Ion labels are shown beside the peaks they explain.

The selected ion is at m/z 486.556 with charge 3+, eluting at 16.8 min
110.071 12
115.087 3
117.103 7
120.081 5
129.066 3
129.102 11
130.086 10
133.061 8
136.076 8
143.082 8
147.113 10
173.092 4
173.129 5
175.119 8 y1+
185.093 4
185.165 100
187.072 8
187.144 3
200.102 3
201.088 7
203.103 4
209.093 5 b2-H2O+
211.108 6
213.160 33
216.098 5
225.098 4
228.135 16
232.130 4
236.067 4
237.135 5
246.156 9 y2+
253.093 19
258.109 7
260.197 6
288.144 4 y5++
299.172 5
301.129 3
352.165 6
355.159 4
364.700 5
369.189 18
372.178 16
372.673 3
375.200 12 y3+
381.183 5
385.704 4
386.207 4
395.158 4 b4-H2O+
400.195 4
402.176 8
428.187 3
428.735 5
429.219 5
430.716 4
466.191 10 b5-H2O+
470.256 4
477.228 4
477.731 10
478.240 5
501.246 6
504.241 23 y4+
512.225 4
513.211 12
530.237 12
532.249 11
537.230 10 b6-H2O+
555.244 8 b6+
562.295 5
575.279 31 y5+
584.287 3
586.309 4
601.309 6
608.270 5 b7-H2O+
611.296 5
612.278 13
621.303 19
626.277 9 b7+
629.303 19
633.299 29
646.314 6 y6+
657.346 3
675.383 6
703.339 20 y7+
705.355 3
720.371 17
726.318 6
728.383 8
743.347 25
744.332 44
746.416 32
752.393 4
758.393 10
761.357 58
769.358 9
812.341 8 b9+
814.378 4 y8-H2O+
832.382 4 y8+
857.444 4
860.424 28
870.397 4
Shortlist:
* EPGEAAAEGAAEEAR (confidence 99%)
PTMs: none; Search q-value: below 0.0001; Source protein: Golgi resident protein GCP60 (Acbd3, Q8BMP6)
Likely interfering peptide: VQAINVSSR [z=2] - b2+ 228.135, b3+ 299.172, y5+ 562.295, y6+ 675.383, y7+ 746.416

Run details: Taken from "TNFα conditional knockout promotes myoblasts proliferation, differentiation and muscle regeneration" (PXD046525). The sample derives from Mus musculus. Conditions of this sample: material: primary myoblasts; genotype: floxed control (Tnf flox); time: 2 days differentiation; extract: cytoplasmic protein fraction. The protein sample was treated with trypsin for digestion. Instrument: Orbitrap Exploris 480; fragmentation: HCD.